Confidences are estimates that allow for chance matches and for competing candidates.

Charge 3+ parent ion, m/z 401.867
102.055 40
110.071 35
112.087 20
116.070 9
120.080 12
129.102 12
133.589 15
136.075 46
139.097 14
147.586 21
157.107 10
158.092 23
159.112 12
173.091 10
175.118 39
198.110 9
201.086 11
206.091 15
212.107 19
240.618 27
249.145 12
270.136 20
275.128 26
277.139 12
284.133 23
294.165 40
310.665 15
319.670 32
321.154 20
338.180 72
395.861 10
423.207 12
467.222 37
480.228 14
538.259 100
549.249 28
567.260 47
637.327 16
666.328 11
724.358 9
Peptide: RHEGSVAEYR - 99%
PTMs: none
Formula: C50H78N18O17
Theoretical neutral mass: 1202.5792 Da
Bond coverage: 8 of 9
Protein match: GMP reductase (bma-gmpr-1, A0A0K0JBQ6)
Residues: 280-289
Assigned peaks:
102.055 40 E immonium
110.071 35 H immonium
112.087 20 R-NH3 immonium
116.070 9 unassigned
120.080 12 unassigned
129.102 12 unassigned
133.589 15 unassigned
136.075 46 Y immonium
139.097 14 unassigned
147.586 21 b2++
157.107 10 y1-H2O+
158.092 23 y1-NH3+
159.112 12 unassigned
173.091 10 int(AE-CO)
175.118 39 y1+
198.110 9 unassigned
201.086 11 int(AE)
206.091 15 unassigned
212.107 19 b3++
240.618 27 b4++
249.145 12 unassigned
270.136 20 unassigned
275.128 26 b5-H2O++
277.139 12 b2-NH3+
284.133 23 b5++
294.165 40 b2+
310.665 15 unassigned
319.670 32 unassigned
321.154 20 y2-NH3+
338.180 72 y2+
395.861 10 precursor-H2O+++
423.207 12 b3+
467.222 37 y3+
480.228 14 b4+
538.259 100 y4+
549.249 28 b5-H2O+
567.260 47 b5+
637.327 16 y5+
666.328 11 b6+
724.358 9 y6+

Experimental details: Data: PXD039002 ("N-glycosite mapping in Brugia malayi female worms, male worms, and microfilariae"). Sample from Brugia malayi. Recorded for this sample: material: whole worms; time: adult male; treatment: PNGase F deglycosylation in 18O water; extract: total tryptic peptides (no enrichment). Enzyme: trypsin. Recorded on Q Exactive.